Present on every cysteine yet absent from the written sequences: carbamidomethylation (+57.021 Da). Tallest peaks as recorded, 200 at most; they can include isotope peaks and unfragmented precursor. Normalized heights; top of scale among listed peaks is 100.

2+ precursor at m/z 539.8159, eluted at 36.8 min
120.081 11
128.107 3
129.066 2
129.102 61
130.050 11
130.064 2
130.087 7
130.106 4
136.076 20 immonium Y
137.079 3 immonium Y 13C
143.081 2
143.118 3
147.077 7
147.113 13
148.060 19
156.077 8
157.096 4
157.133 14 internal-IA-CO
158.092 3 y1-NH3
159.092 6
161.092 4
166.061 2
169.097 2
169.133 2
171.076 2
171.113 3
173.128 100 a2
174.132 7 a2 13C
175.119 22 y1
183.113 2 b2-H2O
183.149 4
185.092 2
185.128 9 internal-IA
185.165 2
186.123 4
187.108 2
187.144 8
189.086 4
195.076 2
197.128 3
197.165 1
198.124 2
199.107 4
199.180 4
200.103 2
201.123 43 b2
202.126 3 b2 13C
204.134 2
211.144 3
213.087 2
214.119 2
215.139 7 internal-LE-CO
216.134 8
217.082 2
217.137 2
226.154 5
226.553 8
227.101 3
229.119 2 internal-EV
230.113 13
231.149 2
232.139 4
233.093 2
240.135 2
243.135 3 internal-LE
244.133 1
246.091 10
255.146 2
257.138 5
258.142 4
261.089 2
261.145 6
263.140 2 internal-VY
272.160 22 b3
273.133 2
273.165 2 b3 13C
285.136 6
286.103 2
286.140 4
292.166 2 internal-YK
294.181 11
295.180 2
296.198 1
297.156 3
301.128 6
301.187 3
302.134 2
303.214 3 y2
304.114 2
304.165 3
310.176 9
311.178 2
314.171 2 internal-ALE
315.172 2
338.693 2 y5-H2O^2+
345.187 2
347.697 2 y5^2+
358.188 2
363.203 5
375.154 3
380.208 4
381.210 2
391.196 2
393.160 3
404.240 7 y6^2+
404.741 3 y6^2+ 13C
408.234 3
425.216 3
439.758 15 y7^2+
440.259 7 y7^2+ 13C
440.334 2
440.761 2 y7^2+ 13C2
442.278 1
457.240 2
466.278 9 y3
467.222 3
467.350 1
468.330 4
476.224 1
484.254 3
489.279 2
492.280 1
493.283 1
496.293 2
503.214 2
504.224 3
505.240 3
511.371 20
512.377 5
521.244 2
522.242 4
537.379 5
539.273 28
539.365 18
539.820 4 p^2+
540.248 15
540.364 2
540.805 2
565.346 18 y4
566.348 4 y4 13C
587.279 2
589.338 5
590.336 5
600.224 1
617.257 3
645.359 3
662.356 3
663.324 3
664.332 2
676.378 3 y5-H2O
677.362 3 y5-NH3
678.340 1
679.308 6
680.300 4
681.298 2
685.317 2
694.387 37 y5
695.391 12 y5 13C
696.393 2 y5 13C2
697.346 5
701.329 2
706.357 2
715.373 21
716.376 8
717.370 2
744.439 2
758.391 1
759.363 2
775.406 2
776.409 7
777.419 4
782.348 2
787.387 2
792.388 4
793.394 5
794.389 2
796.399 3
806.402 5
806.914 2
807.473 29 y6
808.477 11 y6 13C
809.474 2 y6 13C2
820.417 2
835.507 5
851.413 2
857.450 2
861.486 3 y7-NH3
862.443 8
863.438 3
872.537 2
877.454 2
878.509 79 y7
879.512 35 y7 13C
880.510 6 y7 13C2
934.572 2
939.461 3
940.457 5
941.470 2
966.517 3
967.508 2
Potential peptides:
#1 SIALEVYKR (prob. 99%)
PTMs: none; Bonds covered: 7 of 8; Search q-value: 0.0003; Neutral mass: 1077.617 Da
Likely co-fragmented peptide: HFLPDYER/2 at m/z 538.76, with b2 285.136, y3 467.222, y5 679.308, y6 792.388, y7 939.461

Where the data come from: Organism of origin: Fervidobacterium pennivorans DSM 9078. Conditions of this sample: strain: DSM 9078; genome: CP003260. The enzyme used for digestion was trypsin. Instrument | Orbitrap Exploris 480.